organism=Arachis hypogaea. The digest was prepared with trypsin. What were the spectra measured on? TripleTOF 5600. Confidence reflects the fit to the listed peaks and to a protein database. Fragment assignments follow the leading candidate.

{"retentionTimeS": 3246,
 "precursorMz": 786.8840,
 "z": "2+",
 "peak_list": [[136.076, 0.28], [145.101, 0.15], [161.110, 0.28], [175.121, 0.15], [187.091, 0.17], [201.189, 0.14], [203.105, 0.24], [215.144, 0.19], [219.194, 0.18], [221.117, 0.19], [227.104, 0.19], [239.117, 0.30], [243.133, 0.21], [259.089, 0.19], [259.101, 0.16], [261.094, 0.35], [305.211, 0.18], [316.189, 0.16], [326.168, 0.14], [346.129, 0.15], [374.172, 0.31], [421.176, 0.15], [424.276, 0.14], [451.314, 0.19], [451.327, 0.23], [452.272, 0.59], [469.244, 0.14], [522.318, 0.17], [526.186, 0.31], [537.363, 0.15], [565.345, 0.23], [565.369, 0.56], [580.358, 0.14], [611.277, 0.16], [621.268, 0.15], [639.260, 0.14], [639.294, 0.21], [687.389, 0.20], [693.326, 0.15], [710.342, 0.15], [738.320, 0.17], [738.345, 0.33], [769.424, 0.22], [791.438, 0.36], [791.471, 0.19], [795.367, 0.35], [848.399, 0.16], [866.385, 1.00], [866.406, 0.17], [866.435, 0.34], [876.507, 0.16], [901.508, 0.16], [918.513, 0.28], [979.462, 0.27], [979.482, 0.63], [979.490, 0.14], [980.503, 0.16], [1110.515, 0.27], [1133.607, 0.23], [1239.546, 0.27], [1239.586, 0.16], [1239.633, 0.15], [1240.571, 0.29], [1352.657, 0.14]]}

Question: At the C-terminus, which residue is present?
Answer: It is threonine (T).

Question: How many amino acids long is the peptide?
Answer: The peptide is 15 residues long.

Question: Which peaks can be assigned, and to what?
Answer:
* 979.482 = b10
* 795.367 = b8
* 738.345 = b7
* 526.186 = b5
* 239.117 = b2
* 1110.515 = b11
* 203.105 = y2-H2O
* 221.117 = y2
* 866.406 = b9
* 611.277 = b12-H2O(2+)
* 1239.586 = b12
* 316.189 = y3-H2O
* 848.399 = b9-H2O
* 621.268 = b6-H2O
* 639.260 = b6
* 1352.657 = b13

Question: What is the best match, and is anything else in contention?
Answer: THDGDIVGAIMELTT (near certain)

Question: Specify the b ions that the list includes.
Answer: b2, b5, b6, b7, b8, b9, b10, b11, b12 and b13.

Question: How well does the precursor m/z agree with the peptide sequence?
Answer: We calculate m/z 786.8823, so the error is +2.1 ppm.

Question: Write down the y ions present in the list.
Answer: y2.